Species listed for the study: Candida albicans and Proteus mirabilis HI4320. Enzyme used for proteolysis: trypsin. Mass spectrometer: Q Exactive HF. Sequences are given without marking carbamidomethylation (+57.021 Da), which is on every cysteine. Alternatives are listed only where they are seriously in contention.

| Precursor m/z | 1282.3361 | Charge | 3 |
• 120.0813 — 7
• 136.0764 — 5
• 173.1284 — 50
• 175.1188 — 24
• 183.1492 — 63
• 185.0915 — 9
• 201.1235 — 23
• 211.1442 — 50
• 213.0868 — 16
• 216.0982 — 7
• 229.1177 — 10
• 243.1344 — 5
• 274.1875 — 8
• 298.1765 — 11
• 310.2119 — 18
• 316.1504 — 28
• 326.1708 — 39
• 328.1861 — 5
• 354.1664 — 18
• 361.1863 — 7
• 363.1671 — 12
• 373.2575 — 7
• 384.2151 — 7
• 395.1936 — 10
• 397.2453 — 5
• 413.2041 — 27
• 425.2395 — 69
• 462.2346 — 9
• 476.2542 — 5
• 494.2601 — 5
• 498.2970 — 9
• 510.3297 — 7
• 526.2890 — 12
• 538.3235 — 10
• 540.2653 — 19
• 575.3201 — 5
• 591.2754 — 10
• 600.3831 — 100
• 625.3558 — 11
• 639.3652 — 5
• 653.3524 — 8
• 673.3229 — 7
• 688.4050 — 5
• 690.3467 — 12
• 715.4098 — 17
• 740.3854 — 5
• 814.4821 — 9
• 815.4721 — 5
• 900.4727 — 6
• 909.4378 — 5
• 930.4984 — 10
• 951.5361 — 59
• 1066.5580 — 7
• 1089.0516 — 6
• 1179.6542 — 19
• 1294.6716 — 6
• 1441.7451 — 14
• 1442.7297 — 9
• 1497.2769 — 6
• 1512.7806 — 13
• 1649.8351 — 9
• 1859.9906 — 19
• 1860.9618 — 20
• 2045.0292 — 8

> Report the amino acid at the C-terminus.
R, arginine.

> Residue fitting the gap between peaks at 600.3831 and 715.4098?
The distance between the peaks is 115.0267, which fits the residue mass of aspartate (D), 115.0269.

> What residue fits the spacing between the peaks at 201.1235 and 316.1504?
Peak-to-peak difference 115.0269; matches aspartate (D), residue mass 115.0269.

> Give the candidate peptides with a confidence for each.
SIDPIVDITNFVLLEMGQPLHAFDLDHVDGAVVVR
Probability correct: 0.99

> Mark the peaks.
imm F at 120.0813, a2+ at 173.1284, y1+ at 175.1188, PI-CO internal at 183.1492, DP-CO internal at 185.0915, b2+ at 201.1235, PI internal at 211.1442, DP internal at 213.0868, TN internal at 216.0982, ID internal at 229.1177, LE internal at 243.1344, y2+ at 274.1875, PIV internal at 310.2119, b3+ at 316.1504, IDP internal at 326.1708, IVD internal at 328.1861, NFV internal at 361.1863, TNF internal at 363.1671, y3+ at 373.2575, b4-H2O+ at 395.1936, b4+ at 413.2041, DPIV internal at 425.2395, TNFV internal at 462.2346, ITNF internal at 476.2542, b5+ at 526.2890, PIVDI internal at 538.3235, y6+ at 600.3831, b6+ at 625.3558, y7+ at 715.4098, b7+ at 740.3854, y8+ at 814.4821, y17++ at 930.4984, y9+ at 951.5361, y10+ at 1066.5580, y11+ at 1179.6542, y12+ at 1294.6716, y13+ at 1441.7451, y14+ at 1512.7806, y15+ at 1649.8351, y17+ at 1859.9906, y19+ at 2045.0292

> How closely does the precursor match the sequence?
The theoretical m/z is 1282.3363, which gives an error of -0.1 ppm.